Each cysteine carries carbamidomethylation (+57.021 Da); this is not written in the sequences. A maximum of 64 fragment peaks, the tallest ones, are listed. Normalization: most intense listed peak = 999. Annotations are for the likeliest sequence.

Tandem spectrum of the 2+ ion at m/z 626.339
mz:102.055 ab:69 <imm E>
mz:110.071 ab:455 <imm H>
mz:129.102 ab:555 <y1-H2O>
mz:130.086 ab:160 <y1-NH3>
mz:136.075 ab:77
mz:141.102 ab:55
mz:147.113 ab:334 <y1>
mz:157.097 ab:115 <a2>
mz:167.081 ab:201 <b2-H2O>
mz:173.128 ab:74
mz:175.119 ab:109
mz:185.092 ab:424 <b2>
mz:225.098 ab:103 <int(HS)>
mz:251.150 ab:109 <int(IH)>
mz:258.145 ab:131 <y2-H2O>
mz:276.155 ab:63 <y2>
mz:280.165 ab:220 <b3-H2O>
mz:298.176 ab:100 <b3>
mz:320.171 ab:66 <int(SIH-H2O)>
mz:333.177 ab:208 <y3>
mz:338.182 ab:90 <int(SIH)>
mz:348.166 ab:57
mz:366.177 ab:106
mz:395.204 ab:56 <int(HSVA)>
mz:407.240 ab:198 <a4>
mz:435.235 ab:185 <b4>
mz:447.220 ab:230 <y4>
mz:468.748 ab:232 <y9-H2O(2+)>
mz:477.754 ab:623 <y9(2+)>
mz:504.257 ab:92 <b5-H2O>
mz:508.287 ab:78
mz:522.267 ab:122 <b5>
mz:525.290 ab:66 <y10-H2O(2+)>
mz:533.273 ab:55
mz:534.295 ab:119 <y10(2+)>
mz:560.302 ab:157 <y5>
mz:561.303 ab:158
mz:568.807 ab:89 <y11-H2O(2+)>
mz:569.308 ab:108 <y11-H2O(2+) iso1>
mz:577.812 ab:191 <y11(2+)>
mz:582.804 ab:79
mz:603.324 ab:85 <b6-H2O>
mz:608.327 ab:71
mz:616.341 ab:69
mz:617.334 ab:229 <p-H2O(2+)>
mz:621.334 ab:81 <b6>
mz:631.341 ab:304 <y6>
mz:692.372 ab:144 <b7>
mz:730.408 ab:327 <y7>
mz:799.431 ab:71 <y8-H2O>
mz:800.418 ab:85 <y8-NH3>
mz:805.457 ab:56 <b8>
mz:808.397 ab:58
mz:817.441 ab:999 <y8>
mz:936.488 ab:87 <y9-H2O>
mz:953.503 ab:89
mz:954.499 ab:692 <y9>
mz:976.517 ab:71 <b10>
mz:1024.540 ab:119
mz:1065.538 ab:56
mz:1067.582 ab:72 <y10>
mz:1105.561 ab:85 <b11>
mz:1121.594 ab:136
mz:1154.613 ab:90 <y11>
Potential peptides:
1. PSIHSVALNGEK - 99%
Modifications: none
Calculated monoisotopic mass: 1250.6619 Da
Peptide ends: one end was not made by the enzyme

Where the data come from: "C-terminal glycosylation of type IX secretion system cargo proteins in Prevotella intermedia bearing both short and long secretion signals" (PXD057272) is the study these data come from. The sample material stems from Prevotella intermedia ATCC 25611 = DSM 20706. Experimental condition: strain: ATCC 25611; medium: brain-heart infusion and tryptic soy broth with hemin, vitamin K and cysteine; time: 24 h growth. Protease used: trypsin. Mass spectrometer used: Orbitrap Fusion Lumos.